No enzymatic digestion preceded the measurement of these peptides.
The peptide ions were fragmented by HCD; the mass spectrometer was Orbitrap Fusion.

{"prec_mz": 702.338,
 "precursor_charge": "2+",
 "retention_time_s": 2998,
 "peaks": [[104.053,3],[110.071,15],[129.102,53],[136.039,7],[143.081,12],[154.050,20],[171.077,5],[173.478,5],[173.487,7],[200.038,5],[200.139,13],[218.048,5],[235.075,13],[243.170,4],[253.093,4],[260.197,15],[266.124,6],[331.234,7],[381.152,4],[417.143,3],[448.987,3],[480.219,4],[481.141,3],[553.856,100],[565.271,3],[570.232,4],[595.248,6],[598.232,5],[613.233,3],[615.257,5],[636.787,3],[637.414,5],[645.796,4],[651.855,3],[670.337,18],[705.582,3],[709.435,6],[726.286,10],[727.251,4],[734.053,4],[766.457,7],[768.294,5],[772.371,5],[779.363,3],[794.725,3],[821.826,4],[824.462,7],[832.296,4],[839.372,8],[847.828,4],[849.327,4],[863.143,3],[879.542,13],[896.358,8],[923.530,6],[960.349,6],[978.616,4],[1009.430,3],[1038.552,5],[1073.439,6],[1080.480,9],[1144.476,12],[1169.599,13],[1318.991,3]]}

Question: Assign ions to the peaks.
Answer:
m/z 104.05: Imm-M
m/z 110.07: Imm-H
m/z 171.08: b2-CH4SO
m/z 235.08: b2
m/z 243.17: y2-NH3
m/z 260.20: y2
m/z 331.23: y3
m/z 381.15: int. DHQ
m/z 417.14: b4-CH4SO
m/z 480.22: int. VDHQ
m/z 481.14: b4
m/z 636.79: b11 2+
m/z 670.34: precursor-CH4SO 2+
m/z 709.44: y6
m/z 768.29: b7-CH4SO
m/z 824.46: y7
m/z 832.30: b7
m/z 896.36: b8-CH4SO
m/z 923.53: y8
m/z 960.35: b8
m/z 1038.55: y9
m/z 1073.44: b9
m/z 1080.48: b10-CH4SO
m/z 1144.48: b10
m/z 1169.60: y10

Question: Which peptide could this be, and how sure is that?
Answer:
  SM[+15.9949]MDVDHQIAKL: 0.99

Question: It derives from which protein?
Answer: T-complex protein 1 subunit epsilon (CCT5, P48643), residues 79 to 90.

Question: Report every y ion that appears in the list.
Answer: y2, y3, y6, y7, y8, y9 and y10.

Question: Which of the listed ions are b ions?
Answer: b2, b4, b7, b8, b9, b10 and b11.